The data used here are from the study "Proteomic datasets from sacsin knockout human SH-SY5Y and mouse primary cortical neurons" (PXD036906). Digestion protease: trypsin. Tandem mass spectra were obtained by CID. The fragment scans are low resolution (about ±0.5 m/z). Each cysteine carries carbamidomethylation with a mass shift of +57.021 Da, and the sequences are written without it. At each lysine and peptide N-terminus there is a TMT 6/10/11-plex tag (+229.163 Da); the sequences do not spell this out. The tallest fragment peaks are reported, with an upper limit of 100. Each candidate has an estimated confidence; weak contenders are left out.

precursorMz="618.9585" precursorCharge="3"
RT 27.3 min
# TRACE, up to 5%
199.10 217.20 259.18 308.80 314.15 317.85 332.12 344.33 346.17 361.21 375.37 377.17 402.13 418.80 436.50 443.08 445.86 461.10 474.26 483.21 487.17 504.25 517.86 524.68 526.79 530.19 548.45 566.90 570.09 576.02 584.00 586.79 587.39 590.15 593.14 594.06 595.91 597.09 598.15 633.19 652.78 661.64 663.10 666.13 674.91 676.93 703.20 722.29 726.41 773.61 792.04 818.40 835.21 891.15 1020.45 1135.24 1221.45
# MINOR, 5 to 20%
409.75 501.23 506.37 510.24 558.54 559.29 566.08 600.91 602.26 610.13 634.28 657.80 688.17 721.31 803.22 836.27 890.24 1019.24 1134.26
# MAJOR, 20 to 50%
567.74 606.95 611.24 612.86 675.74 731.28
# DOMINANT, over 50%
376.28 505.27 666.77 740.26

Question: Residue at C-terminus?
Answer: K (lysine).

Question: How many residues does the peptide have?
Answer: 12 amino acid residues.

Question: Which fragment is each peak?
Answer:
- y1 +K, 376.28
- y2 +E, 505.27
- y3 +E, 634.28
- y4 +S, 721.31
- y4++, 361.21
- y5 +D, 836.27
- y6++ +E, 483.21
- y7++ +S, 526.79
- b4, 688.17
- b5 +D, 803.22
- b6 +S, 890.24
- b7 +E, 1019.24
- b7++, 510.24
- b8 +D, 1134.26
- b8++, 567.74
- b9 +S, 1221.45
- b9++, 611.24
- b10++ +E, 675.74
- b11++ +E, 740.26
- y2-H2O, 487.17
- b7-H2O++, 501.23
- b9-H2O++, 602.26
- b10-H2O++, 666.77
- b11-H2O++, 731.28
- p-H2O+++, 612.86
- y1 isotope, 377.17
- y2 isotope, 506.37
- y4 isotope, 722.29
- b6 isotope, 891.15
- b8 isotope, 1135.24

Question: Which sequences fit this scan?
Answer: NSQEDSEDSEEK 99%

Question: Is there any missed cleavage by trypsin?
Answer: None.

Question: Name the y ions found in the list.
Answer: y1, y2, y3, y4, y5, y6 and y7.